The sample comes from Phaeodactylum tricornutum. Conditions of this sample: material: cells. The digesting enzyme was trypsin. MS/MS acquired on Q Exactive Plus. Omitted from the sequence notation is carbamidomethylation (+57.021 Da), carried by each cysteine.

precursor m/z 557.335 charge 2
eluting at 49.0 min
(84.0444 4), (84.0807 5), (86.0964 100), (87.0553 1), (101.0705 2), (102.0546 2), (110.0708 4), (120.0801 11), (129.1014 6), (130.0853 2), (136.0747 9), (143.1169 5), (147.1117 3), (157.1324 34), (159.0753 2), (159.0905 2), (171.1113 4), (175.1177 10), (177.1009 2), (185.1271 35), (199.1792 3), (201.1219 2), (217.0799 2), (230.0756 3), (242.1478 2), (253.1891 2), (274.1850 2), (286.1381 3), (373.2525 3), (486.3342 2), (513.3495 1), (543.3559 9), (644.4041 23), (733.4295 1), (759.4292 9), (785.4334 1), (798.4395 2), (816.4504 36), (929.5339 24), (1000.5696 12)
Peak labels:
86.10: imm. L/I
143.12: internal LG-CO
157.13: a2
159.08: internal TG
171.11: internal LG
175.12: y1
185.13: b2
217.08: internal DT
242.15: internal ALG
274.19: y2
286.14: internal LGD
373.25: y3
486.33: y4
543.36: y5
644.40: y6
759.43: y7
798.44: y8-H2O
816.45: y8
929.53: y9
1000.57: y10
Suggested sequence: IALGDTGLVVR
Probability: 99%
Modifications: none; Theoretical neutral mass: 1112.6554 Da; Matched intensity: 83%; Bonds covered: 10 of 10; Source protein: urease (PHATRDRAFT_29702, B7G7W5); Measured neutral mass: 1112.655 Da; Residues the ladder does not order: none